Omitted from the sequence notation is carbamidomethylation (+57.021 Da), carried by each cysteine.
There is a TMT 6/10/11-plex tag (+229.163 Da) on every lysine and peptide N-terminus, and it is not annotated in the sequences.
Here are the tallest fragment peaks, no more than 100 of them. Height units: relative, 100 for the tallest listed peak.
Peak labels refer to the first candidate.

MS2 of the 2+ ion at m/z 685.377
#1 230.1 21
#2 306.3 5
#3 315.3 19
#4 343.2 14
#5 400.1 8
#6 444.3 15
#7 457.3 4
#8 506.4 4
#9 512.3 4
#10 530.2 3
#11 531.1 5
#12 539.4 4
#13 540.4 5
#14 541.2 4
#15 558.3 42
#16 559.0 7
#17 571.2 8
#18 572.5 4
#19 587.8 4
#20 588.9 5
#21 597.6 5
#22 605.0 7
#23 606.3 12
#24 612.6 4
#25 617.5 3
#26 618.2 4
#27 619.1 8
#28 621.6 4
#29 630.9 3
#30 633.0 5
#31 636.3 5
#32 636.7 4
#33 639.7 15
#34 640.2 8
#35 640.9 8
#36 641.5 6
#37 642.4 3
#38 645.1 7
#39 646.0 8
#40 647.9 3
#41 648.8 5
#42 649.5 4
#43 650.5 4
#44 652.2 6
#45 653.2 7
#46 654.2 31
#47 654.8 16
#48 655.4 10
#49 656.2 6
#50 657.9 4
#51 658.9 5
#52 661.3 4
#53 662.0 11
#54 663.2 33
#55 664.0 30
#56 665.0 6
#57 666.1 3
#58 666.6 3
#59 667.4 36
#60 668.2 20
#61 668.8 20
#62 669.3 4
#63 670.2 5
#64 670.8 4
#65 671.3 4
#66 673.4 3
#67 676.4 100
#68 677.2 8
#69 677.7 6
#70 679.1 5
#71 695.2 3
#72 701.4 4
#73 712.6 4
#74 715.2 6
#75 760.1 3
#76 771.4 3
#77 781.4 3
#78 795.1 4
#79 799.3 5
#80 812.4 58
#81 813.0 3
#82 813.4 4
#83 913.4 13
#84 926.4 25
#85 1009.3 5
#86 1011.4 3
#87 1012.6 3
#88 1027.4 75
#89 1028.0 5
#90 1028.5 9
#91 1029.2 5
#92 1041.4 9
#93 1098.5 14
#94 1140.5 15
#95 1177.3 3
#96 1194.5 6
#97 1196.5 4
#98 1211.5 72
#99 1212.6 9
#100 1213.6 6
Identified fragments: 457.3 [y4], 571.2 [y5 +N], 715.2 [y7 +GS], 812.4 [y8 +P], 926.4 [y9 +N], 1027.4 [y10 +T], 343.2 [b1 +I], 444.3 [b2 +T], 558.3 [b3 +N], 655.4 [b4 +P], 799.3 [b6 +GS], 913.4 [b7 +N], 1041.4 [b8 +Q], 1098.5 [b9 +G], 640.2 [y6-H2O], 540.4 [b3-H2O], 695.2 [b5-NH3], 781.4 [b6-H2O], 315.3 [a1], 530.2 [a3], 771.4 [a6], 676.4 [precursor-H2O++]
Peptide: ITNPGSNQGPR
Certainty: 99%
Alternative assignments: none
Elemental formula: C54[13C]4H97N18[15N]O19; Calculated monoisotopic mass: 1368.7313 Da; Bonds covered: 8 of 10; Source protein: Alkyl hydroperoxide reductase subunit F (ahpF, P35340); Protein positions: 67-77; Species: Escherichia coli; Neutral mass: 1368.739 Da; Specificity: one end was not made by the enzyme; Residues the ladder does not order: G5-S6, P10-R11

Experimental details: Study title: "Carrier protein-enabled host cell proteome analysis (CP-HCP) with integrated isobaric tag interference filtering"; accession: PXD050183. The biological source of the sample is Escherichia coli. The protease here was trypsin. Instrument: Orbitrap Fusion; fragmentation: CID. Fragment masses are of low resolution, good to about 0.5 m/z.